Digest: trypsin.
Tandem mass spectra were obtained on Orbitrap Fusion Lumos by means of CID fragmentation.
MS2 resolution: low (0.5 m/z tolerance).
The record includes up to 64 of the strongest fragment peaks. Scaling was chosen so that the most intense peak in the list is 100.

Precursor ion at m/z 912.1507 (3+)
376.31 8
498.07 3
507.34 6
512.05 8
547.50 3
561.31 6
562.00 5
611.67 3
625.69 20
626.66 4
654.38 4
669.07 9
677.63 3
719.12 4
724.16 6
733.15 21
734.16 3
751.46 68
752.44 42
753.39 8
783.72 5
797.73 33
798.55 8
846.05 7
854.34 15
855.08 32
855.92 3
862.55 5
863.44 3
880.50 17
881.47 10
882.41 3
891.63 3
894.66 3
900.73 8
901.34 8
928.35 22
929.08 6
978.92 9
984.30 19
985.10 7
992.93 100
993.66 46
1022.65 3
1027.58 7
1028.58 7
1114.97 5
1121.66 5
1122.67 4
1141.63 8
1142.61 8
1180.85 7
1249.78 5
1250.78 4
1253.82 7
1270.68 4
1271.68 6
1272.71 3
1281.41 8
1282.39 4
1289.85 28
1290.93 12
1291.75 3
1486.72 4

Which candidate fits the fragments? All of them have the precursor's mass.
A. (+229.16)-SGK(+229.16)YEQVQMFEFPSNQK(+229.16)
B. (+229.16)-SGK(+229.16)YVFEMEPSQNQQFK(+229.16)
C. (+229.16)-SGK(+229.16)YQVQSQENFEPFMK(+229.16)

Pick C, (+229.16)-SGK(+229.16)YQVQSQENFEPFMK(+229.16).

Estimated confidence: 99%
Assigned peaks:
b13(2+): 992.93
y4: 751.46
y14-18(2+): 993.66
y4+i: 752.44
b10(2+): 797.73
b12(2+): 928.35
b9(2+): 733.15
b7(2+): 625.69
y5: 880.50
b11(2+): 854.34
y5+i: 881.47
b8(2+): 669.07
y7: 1141.63
b5(2+): 512.05
y1: 376.31
y6: 1027.58
y2: 507.34
y5-18: 862.55
b7: 1249.78
b6: 1121.66
b7+i: 1250.78
y3: 654.38
y8: 1270.68
b5: 1022.65
b4: 894.66